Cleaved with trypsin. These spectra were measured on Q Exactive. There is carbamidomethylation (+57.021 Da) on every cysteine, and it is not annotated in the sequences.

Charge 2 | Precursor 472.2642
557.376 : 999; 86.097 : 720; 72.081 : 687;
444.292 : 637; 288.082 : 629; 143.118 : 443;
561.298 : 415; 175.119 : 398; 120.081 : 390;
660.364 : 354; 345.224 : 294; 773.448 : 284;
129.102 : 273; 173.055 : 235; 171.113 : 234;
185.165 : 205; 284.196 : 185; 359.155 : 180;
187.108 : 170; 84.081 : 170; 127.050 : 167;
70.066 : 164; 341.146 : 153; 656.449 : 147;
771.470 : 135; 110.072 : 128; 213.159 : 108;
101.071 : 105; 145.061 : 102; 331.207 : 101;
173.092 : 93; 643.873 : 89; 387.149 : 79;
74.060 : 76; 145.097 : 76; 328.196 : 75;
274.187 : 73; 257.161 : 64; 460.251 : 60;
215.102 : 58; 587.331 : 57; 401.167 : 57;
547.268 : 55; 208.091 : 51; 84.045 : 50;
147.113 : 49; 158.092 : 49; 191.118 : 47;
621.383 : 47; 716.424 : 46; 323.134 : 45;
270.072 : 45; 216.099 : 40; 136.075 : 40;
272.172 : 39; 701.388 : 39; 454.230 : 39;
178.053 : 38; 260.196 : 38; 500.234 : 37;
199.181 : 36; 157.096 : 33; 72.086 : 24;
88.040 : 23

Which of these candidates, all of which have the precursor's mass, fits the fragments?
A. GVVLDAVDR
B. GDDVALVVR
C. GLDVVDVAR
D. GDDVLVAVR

The answer is GDDVLVAVR, option D.

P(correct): 99%
Ion assignments: imm(V) (72.08), imm(L/I) (86.10), imm(D) (88.04), a2 (145.06), y1-NH3 (158.09), b2 (173.06), y1 (175.12), int. VL-CO (185.17), int. DV-CO (187.11), int. VL (213.16), int. DV (215.10), y2-NH3 (257.16), b3-H2O (270.07), y2 (274.19), b3 (288.08), y3-NH3 (328.20), y3 (345.22), a4 (359.16), b4 (387.15), y4 (444.29), b5 (500.23), y5 (557.38), y6 (656.45), y7 (771.47)
Probable second peptide in the scan: GILVTEGVR, 2+, precursor 472.28. Ions: b2 (171.11), b3 (284.20), y3 (331.21), y4 (460.25), y5 (561.30), y6 (660.36), y7 (773.45)